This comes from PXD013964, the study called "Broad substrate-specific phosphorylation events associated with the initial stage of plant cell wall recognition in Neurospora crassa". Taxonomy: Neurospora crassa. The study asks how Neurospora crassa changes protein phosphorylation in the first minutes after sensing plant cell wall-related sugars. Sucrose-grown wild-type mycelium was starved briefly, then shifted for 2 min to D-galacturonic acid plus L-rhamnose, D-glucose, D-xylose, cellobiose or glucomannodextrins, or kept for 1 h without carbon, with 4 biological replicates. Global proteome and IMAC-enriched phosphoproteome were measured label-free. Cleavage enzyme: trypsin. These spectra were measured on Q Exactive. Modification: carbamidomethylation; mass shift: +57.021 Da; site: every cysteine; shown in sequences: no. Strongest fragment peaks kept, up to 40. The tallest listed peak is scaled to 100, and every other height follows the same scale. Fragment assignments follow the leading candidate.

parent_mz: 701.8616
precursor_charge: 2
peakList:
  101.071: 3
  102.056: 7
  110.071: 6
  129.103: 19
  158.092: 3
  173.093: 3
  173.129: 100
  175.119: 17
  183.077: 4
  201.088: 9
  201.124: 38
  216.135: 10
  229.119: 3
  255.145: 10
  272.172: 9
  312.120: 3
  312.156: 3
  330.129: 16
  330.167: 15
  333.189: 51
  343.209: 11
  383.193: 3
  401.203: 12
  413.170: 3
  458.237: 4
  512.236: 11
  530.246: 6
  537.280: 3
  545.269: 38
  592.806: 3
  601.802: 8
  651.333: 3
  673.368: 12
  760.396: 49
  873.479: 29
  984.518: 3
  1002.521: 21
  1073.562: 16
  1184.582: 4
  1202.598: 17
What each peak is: 175.119: y1 +R; 333.189: y3 +GT; 545.269: y5 +PD; 673.368: y6 +K; 760.396: y7 +S; 873.479: y8 +I; 1002.521: y9 +E; 1073.562: y10 +A; 537.280: y10^2; 1202.598: y11 +E; 601.802: y11^2; 651.333: y12^2 +V; 201.124: b2 +TV; 330.167: b3 +E; 401.203: b4 +A; 530.246: b5 +E; 158.092: y1-NH3; 984.518: y9-H2O; 1184.582: y11-H2O; 592.806: y11-H2O^2; 312.156: b3-H2O; 383.193: b4-H2O; 512.236: b5-H2O; 173.129: a2; 173.093: int. EA-CO; 183.077: int. EA-H2O; 201.088: int. EA; 216.135: int. SK; 229.119: int. VE; 312.120: int. EAE-H2O; 330.129: int. EAE; 102.056: immonium E
Best hit: TVEAEISKPDGTR
Reliability: 99%
Also possible: none
Mods: none
Chemical formula: C58H99N17O23
Calculated monoisotopic mass: 1401.7100 Da
Error: -0.9 ppm
Explained intensity: 89%
Source protein: NADH:ubiquinone reductase (non-electrogenic) (nde-2, Q7S2Y9)
Position in protein: 361-373
Protein's organism: Neurospora crassa
Observed mass: 1401.709 Da